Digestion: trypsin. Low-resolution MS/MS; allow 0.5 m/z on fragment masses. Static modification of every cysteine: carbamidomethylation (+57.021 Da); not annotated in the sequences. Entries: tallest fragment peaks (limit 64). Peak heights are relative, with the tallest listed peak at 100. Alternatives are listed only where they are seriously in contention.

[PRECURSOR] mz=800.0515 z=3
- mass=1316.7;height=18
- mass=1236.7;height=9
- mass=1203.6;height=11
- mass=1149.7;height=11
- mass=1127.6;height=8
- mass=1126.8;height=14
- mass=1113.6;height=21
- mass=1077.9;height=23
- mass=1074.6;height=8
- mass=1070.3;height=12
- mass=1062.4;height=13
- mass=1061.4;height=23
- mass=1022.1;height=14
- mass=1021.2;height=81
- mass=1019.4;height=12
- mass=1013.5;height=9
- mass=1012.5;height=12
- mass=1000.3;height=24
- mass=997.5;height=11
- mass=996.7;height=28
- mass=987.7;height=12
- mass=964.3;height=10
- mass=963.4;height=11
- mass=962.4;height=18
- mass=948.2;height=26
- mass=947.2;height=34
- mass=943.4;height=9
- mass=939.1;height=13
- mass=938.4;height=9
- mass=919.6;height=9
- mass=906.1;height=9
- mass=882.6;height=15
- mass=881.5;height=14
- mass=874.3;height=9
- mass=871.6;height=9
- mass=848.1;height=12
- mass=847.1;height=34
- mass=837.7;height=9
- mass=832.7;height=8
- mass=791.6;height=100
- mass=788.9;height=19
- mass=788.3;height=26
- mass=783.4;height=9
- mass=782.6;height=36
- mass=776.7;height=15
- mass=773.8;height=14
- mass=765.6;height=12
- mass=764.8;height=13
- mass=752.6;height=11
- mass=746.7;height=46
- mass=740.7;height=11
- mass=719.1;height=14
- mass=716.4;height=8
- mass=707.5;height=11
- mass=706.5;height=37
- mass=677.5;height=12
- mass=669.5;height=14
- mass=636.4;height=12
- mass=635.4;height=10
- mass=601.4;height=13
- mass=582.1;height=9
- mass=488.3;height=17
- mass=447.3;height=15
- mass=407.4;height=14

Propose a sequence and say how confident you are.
{"YSSSHTDAIVTSDDNVAEVFLK": "99%"}

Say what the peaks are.
y3 407.4, y4-18 488.3, b11^2 582.1, y5 635.4, y12^2 669.5, y6 706.5, y6 M+1 707.5, y13^2 719.1, b16^2 847.1, b17^2 882.6, y8 919.6, b18^2 947.2, b9 962.4, b9 M+1 963.4, y18^2 or b19-18^2 987.7, b19^2 996.7, b10 1061.4, b10 M+1 1062.4, b20^2 1070.3, y20^2 1074.6, b21^2 1126.8, y10 1149.7, y11 1236.7

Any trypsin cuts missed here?
No, none.

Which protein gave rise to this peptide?
Delta-1-pyrroline-5-carboxylate synthase (A0A8W8IKS0), residues 695 to 716; the same sequence is also encoded elsewhere (other genes: 3).

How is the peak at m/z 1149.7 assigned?
The ion y10 gives the peak at m/z 1149.7; it corresponds to the last 10 residues (DDNVAEVFLK), charge 1+.

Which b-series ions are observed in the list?
b9, b10, b11, b16, b17, b18, b19, b20 and b21.